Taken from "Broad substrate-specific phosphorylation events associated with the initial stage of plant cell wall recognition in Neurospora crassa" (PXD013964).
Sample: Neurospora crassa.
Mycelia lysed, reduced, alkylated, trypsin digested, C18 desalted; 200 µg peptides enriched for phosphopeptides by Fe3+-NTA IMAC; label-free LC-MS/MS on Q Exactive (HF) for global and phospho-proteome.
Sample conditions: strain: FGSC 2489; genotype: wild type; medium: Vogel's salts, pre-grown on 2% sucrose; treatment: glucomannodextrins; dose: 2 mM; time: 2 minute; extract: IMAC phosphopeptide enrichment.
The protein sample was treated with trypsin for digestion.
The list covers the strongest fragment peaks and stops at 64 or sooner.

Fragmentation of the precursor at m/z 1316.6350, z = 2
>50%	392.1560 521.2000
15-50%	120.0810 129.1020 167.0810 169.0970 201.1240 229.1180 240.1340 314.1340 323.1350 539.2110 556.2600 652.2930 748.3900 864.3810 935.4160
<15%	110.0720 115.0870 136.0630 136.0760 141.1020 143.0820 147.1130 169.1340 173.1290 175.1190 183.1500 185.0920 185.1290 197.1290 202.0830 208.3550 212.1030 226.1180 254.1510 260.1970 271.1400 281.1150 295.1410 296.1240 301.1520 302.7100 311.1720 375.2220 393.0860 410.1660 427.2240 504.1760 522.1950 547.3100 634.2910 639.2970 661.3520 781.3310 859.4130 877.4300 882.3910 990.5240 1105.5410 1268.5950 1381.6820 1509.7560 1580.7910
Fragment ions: 147.1130 -> y1+ +K, 260.1970 -> y2+ +L, 375.2220 -> y3+ +D, 547.3100 -> y5+ +TA, 661.3520 -> y6+ +N, 748.3900 -> y7+ +S, 877.4300 -> y8+ +E, 990.5240 -> y9+ +L, 1105.5410 -> y10+ +D, 1268.5950 -> y11+ +Y, 1381.6820 -> y12+ +L, 1509.7560 -> y14+ +GA, 1580.7910 -> y15+ +A, 323.1350 -> b3+ +(-17.03)-QNP, 410.1660 -> b4+ +S, 539.2110 -> b5+ +E, 652.2930 -> b6+ +L, 781.3310 -> b7+ +E, 882.3910 -> b8+ +T, 129.1020 -> y1-H2O+, 859.4130 -> y8-H2O+, 392.1560 -> b4-H2O+, 521.2000 -> b5-H2O+, 634.2910 -> b6-H2O+, 864.3810 -> b8-H2O+, 935.4160 -> b9-H2O+, 295.1410 -> a3+, 167.0810 -> PS-H2O internal, 185.0920 -> PS internal, 185.1290 -> AL internal, 201.1240 -> DL-CO internal, 202.0830 -> SN internal, 212.1030 -> NP internal, 229.1180 -> DL internal, 296.1240 -> PSE-H2O internal, 314.1340 -> PSE internal, 556.2600 -> PSELE internal, 136.0760 -> imm(Y)
Top candidate: (-17.03)-QNPSELETAVAGALYDLESNTADLK - 99%
Mods: cyclisation to pyroglutamate on the N-terminus; Matched intensity: 71%; Backbone bonds with an ion: 19 of 24; Protein: Small ribosomal subunit protein eS7 (crp-15, O43105); Taxon: Neurospora crassa; Measured neutral mass: 2631.255 Da; Order not fixed by the main ion series: Q1-P3, A9-V10, G12-A13, T21-A22